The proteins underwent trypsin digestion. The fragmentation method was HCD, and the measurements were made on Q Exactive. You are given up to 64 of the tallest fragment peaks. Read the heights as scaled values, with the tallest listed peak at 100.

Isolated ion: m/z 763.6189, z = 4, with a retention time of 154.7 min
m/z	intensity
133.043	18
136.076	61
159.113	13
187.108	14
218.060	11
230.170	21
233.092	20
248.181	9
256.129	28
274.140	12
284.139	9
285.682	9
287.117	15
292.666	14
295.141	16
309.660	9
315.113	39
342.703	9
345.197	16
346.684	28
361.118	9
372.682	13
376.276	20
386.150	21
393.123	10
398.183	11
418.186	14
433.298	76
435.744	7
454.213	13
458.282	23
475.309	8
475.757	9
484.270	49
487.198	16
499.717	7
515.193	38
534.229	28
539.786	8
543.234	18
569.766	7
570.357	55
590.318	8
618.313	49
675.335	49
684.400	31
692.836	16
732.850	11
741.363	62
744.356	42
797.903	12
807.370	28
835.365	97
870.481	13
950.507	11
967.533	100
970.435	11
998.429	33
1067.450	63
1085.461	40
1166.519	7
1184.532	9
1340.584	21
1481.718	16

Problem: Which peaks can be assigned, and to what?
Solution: y_1 +K(tmt) 376.276, y_2 +G 433.298, y_3 +H 570.357, y_3^2+ 285.682, y_4 +N 684.400, y_4^2+ 342.703, y_5 +W 870.481, y_5^2+ 435.744, y_6 +P 967.533, y_6^2+ 484.270, y_10^2+ 692.836, y_11 +P 1481.718, y_11^2+ 741.363, y_12^2+ +L 797.903, b_1 +(tmt)-D 345.197, b_2 +L 458.282, b_3 +C(cam) 618.313, b_4 +G 675.335, b_5 +C(cam) 835.365, b_6 +Y 998.429, b_7 +S 1085.461, b_8 +V 1184.532, y_6-17 950.507, y_6-17^2+ 475.757, y_7-18^2+ 539.786, y_11-17^2+ 732.850, b_7-18 1067.450, b_8-18 1166.519, b_10-18 1340.584, a_3 590.318, a_5 807.370, a_6 970.435, SV-28 internal 159.113, SV internal 187.108, C(cam)G internal 218.060, SVS-18 internal 256.129, SVS internal 274.140, PW internal 284.139, PGC(cam) internal 315.113, C(cam)AE internal 361.118, PGC(cam)A internal 386.150, PWN internal 398.183, PGC(cam)AE internal 515.193, imm. C(cam) 133.043, imm. Y 136.076, intact tag 230.170

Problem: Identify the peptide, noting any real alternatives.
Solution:
* (tmt)-DLC(cam)GC(cam)YSVSSVLPGC(cam)AEPWNHGK(tmt)	almost certain